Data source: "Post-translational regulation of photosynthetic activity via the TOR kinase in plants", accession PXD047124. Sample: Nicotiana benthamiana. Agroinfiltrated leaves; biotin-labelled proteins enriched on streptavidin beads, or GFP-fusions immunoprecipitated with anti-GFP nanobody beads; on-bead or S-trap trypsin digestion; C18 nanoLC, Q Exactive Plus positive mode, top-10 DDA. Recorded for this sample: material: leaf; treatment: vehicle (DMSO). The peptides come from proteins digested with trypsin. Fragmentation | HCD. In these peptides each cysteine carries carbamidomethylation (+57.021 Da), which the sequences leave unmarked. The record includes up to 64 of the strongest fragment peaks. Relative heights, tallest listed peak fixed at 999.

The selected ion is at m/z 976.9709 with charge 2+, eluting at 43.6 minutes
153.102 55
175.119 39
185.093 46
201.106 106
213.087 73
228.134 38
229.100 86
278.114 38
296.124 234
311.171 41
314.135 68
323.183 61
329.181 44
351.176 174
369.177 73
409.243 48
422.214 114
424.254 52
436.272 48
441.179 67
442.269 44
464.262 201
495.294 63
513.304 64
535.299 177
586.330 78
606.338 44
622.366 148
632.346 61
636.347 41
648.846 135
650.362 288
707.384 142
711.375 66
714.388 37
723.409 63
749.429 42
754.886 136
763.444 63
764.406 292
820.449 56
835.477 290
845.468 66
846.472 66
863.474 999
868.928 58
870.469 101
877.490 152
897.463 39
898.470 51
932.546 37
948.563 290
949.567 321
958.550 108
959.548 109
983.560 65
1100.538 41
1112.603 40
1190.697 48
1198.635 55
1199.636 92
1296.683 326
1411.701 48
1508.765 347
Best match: ESPMPDPSELFTNVYVK
ID confidence: 99%
Theoretical neutral mass: 1951.9237 Da
Share of listed intensity explained: 26%
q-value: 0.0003
Ions assigned:
b3-H2O: 296.124
b3: 314.135
y3: 409.243
internal PMPD: 441.179
y5: 622.366
y11 2+: 648.846
y6: 723.409
y13 2+: 754.886
y15 2+: 868.928
y7: 870.469
y8: 983.560
y9: 1112.603
y10: 1199.636
y11: 1296.683
y12: 1411.701
y13: 1508.765